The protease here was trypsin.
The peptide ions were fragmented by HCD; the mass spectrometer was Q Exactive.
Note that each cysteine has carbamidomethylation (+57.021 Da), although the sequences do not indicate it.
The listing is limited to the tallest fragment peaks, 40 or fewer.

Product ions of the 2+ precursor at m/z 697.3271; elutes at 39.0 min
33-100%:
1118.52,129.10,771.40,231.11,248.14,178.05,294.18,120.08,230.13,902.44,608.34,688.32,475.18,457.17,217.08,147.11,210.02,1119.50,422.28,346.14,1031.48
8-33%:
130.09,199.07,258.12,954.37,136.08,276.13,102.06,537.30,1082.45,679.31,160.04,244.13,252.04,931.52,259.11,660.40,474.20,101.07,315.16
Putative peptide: QFSEMYADKFK
Certainty: 99%
PTMs: none
Explained intensity: 73%
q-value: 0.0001
Observed mass: 1392.640 Da
Stretches of unproven order: Q1-F2
Peaks accounted for: [(101.07, "a1"), (102.06, "imm(E)"), (120.08, "imm(F)"), (129.10, "y1-H2O"), (130.09, "y1-NH3"), (136.08, "imm(Y)"), (147.11, "y1"), (199.07, "int SE-H2O"), (217.08, "int SE"), (244.13, "int DK"), (248.14, "a2"), (258.12, "b2-H2O"), (259.11, "b2-NH3"), (276.13, "b2"), (294.18, "y2"), (346.14, "b3-NH3"), (422.28, "y3"), (474.20, "b4-H2O"), (475.18, "b4-NH3"), (537.30, "y4"), (608.34, "y5"), (688.32, "prec-H2O^2+"), (771.40, "y6"), (902.44, "y7"), (954.37, "b8-H2O"), (1031.48, "y8"), (1082.45, "b9-H2O"), (1118.52, "y9")]